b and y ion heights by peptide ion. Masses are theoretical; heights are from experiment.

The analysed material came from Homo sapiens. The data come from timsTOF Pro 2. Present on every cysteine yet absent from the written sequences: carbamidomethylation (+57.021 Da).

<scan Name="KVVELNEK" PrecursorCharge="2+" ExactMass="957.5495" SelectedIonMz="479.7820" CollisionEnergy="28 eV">
<masses>456.282 503.282 632.325 731.393 812.451 830.462</masses>
<heights>55 24 61 100 50 39</heights>
<label>"b4" "y4" "y5" "y6" "b7" "y7"</label>
</scan>

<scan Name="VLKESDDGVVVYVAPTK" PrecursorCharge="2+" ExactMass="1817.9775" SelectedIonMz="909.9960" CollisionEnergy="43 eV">
<masses>341.255 416.250 470.297 678.382 787.383 876.519 943.473 1032.609 1141.610 1147.636 1349.695 1403.742 1474.779</masses>
<heights>36 85 100 7 49 30 85 20 45 53 60 29 34</heights>
<label>"b3" "y4" "b4" "y6" "b7" "y8" "b9" "y10" "b11" "y11" "y13" "b13" "b14"</label>
</scan>

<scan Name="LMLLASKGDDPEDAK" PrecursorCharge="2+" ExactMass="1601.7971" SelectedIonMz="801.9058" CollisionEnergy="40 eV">
<masses>218.150 358.216 542.337 559.272 629.369 674.299 757.464 789.326 846.348 929.512 1044.539 1061.475 1132.512 1245.596 1270.635 1358.680 1385.662</masses>
<heights>82 30 33 100 44 46 40 45 50 21 30 57 45 45 27 26 47</heights>
<label>"y2" "b3" "b5" "y5" "b6" "y6" "b7" "y7" "y8" "b9" "b10" "y10" "y11" "y12" "b12" "y13" "b13"</label>
</scan>

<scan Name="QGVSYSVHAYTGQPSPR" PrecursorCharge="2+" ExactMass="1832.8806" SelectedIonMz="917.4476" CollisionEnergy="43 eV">
<masses>456.257 584.315 641.337 742.384 905.448 929.448 976.485 1113.544 1250.580</masses>
<heights>72 100 39 65 67 61 49 35 84</heights>
<label>"y4" "y5" "y6" "y7" "y8" "b9" "y9" "y10" "b12"</label>
</scan>